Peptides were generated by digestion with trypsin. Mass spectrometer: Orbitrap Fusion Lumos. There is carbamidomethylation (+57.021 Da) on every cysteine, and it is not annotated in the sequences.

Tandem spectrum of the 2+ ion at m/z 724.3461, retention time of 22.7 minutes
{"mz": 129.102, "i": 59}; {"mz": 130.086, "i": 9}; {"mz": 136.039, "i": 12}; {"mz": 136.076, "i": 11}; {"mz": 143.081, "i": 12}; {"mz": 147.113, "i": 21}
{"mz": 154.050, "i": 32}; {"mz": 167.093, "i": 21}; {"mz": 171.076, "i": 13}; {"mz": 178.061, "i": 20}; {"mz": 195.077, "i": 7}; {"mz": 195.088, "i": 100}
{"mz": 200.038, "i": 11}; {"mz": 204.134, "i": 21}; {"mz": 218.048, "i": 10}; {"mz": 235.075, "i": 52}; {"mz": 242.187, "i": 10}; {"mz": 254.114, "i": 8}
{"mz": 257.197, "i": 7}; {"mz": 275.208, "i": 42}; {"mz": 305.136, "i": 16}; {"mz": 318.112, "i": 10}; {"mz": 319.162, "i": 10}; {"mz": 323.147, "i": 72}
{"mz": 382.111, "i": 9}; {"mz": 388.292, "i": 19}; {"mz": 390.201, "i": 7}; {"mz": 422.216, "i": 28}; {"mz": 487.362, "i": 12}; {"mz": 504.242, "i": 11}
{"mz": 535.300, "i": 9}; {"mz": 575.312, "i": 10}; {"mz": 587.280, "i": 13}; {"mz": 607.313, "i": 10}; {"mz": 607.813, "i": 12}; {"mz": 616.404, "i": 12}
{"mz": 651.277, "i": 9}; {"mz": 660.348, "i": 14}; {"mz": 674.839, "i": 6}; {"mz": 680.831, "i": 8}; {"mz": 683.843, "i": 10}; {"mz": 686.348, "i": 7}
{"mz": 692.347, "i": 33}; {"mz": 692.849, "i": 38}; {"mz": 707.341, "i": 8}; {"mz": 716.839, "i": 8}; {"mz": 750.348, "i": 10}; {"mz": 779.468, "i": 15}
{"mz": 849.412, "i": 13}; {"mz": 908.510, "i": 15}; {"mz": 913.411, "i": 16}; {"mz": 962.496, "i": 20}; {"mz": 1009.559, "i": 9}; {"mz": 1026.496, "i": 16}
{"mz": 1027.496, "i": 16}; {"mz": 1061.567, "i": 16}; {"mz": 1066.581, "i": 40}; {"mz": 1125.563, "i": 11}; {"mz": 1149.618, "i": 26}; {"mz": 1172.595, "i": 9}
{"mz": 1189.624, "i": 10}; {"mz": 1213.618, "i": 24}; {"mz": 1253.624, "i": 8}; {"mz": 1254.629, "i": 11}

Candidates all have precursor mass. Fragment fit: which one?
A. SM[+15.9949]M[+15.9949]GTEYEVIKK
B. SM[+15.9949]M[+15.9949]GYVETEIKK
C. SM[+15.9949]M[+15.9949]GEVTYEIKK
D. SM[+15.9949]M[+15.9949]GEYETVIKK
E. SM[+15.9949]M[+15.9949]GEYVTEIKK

Answer: A
Count the b and y ions that match: 14 for A, 10 for B, 10 for C, 11 for D and 10 for E.

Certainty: almost certain
Peak assignments: 147.11 y1+, 275.21 y2+, 388.29 y3+, 487.36 y4+, 616.40 y5+, 779.47 y6+, 908.51 y7+, 1009.56 y8+, 1066.58 y9+, 1213.62 y10+, 607.31 y10++, 680.83 y11++, 235.08 b2+, 382.11 b3+, 129.10 y1-H2O+, 130.09 y1-NH3+, 257.20 y2-H2O+, 1149.62 y10-CH4SO+, 575.31 y10-CH4SO++, 171.08 b2-CH4SO+, 318.11 b3-CH4SO+, 692.35 p-CH4SO++, 136.08 Y immonium, 607.81 y10++ isotope, 692.85 p-CH4SO++ isotope